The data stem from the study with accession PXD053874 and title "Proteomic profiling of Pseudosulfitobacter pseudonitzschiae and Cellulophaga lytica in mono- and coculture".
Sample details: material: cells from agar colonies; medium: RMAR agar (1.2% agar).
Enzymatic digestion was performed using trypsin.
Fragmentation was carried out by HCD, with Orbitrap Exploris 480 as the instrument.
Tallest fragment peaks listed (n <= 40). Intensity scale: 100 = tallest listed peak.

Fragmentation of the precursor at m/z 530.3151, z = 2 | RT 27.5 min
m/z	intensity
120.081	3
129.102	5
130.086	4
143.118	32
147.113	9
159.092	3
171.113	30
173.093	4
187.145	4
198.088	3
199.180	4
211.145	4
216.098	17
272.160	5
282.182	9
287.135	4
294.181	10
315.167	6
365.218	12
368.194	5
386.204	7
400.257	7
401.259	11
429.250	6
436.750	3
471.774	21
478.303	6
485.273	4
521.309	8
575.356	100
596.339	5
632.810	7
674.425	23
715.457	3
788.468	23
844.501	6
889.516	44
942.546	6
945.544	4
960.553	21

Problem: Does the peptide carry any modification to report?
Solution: None to report.

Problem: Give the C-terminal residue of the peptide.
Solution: The residue is lysine (K).

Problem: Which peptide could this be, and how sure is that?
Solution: VATNVPLAFK
Conf.: 0.99

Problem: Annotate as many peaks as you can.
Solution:
575.356	y5
889.516	y8
143.118	a2
171.113	b2
788.468	y7
674.425	y6
960.553	y9
471.774	y9-H2O++
216.098	internal TN
365.218	y3
294.181	y2
282.182	internal PLA
147.113	y1
521.309	precursor-H2O++
386.204	b4
429.250	internal PLAF
315.167	internal TNV
478.303	y4
942.546	y9-H2O
129.102	y1-H2O
368.194	b4-H2O
272.160	b3
287.135	internal ATN
173.093	internal AT
130.086	y1-NH3
485.273	b5
211.145	internal PL
436.750	y8-NH3++
120.081	F immonium
198.088	internal TN-H2O

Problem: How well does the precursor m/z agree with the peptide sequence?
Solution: The calculated m/z equals 530.3135; accordingly, the error equals +3.0 ppm.

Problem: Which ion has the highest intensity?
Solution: Assignment for m/z 575.356: y5, i.e. the last 5 residues (PLAFK), charge 1+.

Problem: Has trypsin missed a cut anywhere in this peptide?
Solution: Missed sites: 0.

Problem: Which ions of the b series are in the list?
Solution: b2, b3, b4 and b5.